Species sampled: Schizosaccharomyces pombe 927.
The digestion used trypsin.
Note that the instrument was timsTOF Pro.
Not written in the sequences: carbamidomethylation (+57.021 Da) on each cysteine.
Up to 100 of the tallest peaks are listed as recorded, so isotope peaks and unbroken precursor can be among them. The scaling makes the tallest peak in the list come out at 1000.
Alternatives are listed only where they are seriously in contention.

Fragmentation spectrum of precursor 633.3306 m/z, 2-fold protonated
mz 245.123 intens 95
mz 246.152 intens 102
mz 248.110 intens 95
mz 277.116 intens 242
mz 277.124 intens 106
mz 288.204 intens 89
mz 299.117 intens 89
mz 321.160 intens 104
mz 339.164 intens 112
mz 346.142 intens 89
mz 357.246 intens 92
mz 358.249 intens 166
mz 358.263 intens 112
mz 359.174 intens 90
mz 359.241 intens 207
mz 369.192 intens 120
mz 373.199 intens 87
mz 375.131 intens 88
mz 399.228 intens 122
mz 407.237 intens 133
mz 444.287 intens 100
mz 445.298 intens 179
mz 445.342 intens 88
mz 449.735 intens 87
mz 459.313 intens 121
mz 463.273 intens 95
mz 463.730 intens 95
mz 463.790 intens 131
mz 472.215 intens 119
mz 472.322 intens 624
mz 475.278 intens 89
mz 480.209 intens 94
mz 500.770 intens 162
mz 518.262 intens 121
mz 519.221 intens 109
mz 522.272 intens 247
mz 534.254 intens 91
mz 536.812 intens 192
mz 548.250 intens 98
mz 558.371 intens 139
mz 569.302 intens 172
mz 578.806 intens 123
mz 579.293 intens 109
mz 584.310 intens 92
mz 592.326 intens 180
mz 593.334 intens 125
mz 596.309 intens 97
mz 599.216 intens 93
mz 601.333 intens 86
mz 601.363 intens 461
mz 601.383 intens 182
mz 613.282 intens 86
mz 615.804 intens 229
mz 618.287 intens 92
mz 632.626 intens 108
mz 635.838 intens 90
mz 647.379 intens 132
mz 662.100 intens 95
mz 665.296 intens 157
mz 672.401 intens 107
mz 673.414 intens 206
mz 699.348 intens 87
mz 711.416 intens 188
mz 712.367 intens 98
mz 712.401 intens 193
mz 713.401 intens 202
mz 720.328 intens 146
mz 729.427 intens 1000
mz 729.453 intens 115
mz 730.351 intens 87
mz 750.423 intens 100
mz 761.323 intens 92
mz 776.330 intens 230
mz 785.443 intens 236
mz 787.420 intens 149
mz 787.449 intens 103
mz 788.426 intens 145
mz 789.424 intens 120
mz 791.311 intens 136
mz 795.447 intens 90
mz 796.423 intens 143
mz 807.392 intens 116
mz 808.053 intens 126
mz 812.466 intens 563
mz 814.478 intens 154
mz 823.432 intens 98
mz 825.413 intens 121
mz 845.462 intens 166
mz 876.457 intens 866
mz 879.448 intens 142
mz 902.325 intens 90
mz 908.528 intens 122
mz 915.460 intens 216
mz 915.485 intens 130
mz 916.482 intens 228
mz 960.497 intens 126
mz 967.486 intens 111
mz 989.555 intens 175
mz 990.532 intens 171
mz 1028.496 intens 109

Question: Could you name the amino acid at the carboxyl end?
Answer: R, arginine.

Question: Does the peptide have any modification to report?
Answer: Yes. The peptide carries the following: oxidation on M4.

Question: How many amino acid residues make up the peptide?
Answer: 10 residues.

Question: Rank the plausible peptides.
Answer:
#1 EFIM[Oxidation]QEIIAR [confident, 99%]

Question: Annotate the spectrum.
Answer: 729.427 [y6], 876.457 [y7], 472.322 [y4], 601.363 [y5], 277.116 [b2], 776.330 [b6-H2O], 359.241 [y3], 712.401 [y6-NH3], 711.416 [y6-H2O], 989.555 [y8], 665.296 [b5], 519.221 [b4-H2O], 246.152 [y2], 601.333 [p-CH4SO++]

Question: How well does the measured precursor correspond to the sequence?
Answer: A theoretical m/z of 633.3316 puts the error at -1.5 ppm.

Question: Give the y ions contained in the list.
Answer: y2, y3, y4, y5, y6, y7 and y8.